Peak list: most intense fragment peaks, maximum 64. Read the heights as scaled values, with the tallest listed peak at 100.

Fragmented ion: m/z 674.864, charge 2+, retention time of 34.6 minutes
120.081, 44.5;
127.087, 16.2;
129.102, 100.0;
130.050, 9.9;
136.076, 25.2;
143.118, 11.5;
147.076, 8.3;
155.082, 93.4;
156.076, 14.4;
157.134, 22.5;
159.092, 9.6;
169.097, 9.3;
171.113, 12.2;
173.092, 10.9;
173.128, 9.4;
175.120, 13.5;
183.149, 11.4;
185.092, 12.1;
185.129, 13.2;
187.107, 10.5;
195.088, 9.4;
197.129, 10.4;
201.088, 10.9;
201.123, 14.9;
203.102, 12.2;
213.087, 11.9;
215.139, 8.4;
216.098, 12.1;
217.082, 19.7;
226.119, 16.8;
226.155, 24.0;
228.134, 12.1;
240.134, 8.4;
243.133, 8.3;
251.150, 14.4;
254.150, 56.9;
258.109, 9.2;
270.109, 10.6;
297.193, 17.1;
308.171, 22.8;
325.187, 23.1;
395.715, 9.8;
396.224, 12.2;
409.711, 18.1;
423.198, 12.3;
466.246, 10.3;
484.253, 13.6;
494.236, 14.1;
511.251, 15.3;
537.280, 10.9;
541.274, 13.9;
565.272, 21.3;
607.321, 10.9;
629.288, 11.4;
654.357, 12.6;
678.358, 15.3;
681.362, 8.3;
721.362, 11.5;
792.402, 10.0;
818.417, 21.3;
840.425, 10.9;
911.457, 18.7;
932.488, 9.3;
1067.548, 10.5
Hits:
  LAPGVAADIGHINT: 90%
Modifications: none
Theoretical neutral mass: 1347.7147 Da
Backbone bonds with an ion: 7 of 13
Protein: Malate dehydrogenase (AA0117_g8446, A0A177DJU9)
Measured neutral mass: 1347.713 Da
Interpreted peaks: a2 157.134, b2 185.129, y2-H2O 216.098, y2-NH3 217.082, y4-H2O 466.246, y4 484.253, y5 541.274, y6 654.357, y8 840.425, y9 911.457, y11 1067.548

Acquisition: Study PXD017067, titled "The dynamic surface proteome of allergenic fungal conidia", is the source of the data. The sample: organism: Alternaria alternata; material: resting conidia. Peptides were generated by digestion with trypsin. Spectra were acquired on Q Exactive.